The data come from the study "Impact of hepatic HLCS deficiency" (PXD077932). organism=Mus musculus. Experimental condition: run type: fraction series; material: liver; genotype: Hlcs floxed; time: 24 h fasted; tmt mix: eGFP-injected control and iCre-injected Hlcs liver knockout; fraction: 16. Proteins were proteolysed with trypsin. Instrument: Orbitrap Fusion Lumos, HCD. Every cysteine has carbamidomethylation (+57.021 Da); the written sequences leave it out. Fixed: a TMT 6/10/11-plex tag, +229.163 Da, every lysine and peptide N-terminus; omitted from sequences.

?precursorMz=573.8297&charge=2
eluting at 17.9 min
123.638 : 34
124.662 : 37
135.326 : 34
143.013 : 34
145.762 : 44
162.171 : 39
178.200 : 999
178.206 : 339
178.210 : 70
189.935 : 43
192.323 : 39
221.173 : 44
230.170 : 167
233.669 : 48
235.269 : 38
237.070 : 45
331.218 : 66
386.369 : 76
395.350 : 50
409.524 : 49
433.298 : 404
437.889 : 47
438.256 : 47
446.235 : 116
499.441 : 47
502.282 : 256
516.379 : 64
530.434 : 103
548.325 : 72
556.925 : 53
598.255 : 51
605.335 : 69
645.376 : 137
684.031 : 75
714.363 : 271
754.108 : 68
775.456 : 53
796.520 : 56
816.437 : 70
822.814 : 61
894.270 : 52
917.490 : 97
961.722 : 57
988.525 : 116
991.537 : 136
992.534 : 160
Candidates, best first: {"TGNPN[+0.9840]GK": "probable, 95%"}
PTMs: deamidation on N5
Chemical formula: C43[13C]8H85N11[15N]2O16
Theoretical neutral mass: 1145.6446 Da
Explained intensity: 29%
Backbone bonds with an ion: 4 of 6
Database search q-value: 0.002
Residues whose order the peaks leave open: G2-N3, G6-K7
Fragment ions:
230.170  whole tag
331.218  b1
433.298  y2
502.282  b3
548.325  y3
645.376  y4
714.363  b5
816.437  y6